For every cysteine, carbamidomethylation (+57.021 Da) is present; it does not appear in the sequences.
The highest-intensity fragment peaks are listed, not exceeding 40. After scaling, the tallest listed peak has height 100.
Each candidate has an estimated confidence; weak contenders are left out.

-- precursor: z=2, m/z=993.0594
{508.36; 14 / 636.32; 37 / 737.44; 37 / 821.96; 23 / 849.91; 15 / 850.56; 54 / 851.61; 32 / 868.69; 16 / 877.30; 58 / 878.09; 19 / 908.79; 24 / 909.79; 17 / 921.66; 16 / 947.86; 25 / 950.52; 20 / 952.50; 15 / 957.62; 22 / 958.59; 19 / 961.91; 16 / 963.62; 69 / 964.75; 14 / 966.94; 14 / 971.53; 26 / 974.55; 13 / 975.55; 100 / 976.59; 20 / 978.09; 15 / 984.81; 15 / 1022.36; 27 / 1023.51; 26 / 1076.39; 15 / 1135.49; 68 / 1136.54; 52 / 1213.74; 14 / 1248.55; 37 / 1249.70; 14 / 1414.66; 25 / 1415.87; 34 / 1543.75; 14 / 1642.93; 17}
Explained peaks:
508.36 y5
636.32 y7 +GA
737.44 y8 +T
850.56 y9 +L
963.62 y10 +I
1213.74 y12 +HL
1414.66 y14 +NS
1543.75 y15 +E
1642.93 y16 +V
821.96 y16++
1022.36 b9
1135.49 b10 +I
1248.55 b11 +L
851.61 y9 isotope
964.75 y10 isotope
1136.54 b10 isotope
1249.70 b11 isotope
Peptide call: TIQVENSHLILTGAGALNK(+6) [near certain]
Modified residues: a heavy SILAC label on K19; Molecular formula: C80[13C]6H147N25O28; Monoisotopic mass: 1984.1049 Da; Bonds covered: 9 of 18; Neutral mass: 1984.104 Da; Residues the ladder does not order: T1-Q3, N6-S7, H8-L9, G13-A14, G15-K19

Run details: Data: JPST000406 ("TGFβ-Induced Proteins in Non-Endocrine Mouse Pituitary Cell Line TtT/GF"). The biological material was derived from Mus musculus. Sample details: strain: TtT/GF; material: cultured cells; silac mix: vehicle (light) and SB431542 TGFβ receptor I inhibitor (heavy); fraction: fraction 14. The proteins had been digested by trypsin. The data come from LTQ Orbitrap. Fragment masses are of low resolution, good to about 0.5 m/z.